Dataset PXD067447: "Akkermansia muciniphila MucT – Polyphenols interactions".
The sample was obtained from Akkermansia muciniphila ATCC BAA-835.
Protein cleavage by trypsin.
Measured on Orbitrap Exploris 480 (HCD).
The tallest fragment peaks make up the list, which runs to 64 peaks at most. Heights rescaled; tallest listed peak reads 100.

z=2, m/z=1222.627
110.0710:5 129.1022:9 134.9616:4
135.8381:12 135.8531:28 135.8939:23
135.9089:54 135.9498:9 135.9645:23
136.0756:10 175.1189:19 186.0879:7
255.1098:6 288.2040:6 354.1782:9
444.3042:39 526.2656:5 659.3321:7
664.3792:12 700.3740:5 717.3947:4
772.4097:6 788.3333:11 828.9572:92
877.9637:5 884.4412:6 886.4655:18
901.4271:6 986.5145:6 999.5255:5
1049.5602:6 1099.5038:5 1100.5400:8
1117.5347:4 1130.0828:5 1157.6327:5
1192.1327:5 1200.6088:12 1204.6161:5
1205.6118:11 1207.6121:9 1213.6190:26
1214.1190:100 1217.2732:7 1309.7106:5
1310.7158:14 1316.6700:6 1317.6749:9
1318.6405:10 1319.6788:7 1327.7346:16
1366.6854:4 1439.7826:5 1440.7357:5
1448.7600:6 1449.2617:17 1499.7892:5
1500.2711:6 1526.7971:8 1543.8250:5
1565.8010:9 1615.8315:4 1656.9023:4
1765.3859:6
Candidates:
1. NASVTAEDISEPLTWISADRIR (90%)
Modified residues: none; Matched intensity: 55%; Bonds covered: 10 of 21; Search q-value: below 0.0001; From protein: Organic solvent tolerance protein OstA-like protein (Amuc_1439, B2UKY8); Location: 179-200; Species: Akkermansia muciniphila; Precursor neutral mass: 2443.239 Da; Order not fixed by the main ion series: N1-A2, S3-T5, A6-E7, S10-E11, P12-I16, S17-D19
Assigned peaks: parent-NH3++ (1214.12), y14++ (828.96), y3 (444.30), parent-H2O++ (1213.62), y1 (175.12), y15++ (886.47), y11 (1327.73), y11-NH3 (1310.72), y11++ (664.38), b8 (788.33), b4-H2O (354.18), y13-NH3 (1526.80), b2 (186.09), b3-H2O (255.11), y17++ (986.51), b9 (901.43), y2 (288.20), y13++ (772.41), y15-NH3++ (877.96), b11-H2O (1099.50), y20++ (1130.08), b6-H2O (526.27), y12-NH3 (1439.78), y8-NH3 (999.53), y6-NH3 (700.37), y13 (1543.83), y14 (1656.90), y6 (717.39)